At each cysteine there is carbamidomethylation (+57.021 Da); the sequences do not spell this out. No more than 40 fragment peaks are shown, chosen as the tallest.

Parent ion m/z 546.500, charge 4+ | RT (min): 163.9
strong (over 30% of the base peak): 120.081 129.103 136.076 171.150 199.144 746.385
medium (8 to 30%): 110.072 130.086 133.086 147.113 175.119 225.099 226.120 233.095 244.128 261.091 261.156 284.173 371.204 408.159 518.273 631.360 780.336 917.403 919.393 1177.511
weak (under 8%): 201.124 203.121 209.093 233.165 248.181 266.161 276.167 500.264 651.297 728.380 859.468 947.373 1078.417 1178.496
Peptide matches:
#1 (carb)-GDSKKDDEENYLDLFSHK - good
Modifications: carbamylation on the N-terminus
Elemental formula: C93H139N25O36
Bonds covered: 7 of 17
Protein's organism: Homo sapiens
Measured neutral mass: 2181.971 Da
Order taken from the database: G1-Y11
Fragment ions:
147.113: y1
284.173: y2
371.204: y3
518.273: y4
631.360: y5
746.385: y6
859.468: y7
129.103: y1-H2O
130.086: y1-NH3
266.161: y2-H2O
500.264: y4-H2O
728.380: y6-H2O
225.099: internal SH
244.128: internal KD
110.072: immonium H
120.081: immonium F
136.076: immonium Y

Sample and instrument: The sample was prepared from Homo sapiens. Conditions of this sample: strain: HEK293T; material: cells; method: Q Exactive, data-dependent MS/MS. Peptides were produced with trypsin as the protease. The data were collected using HCD fragmentation.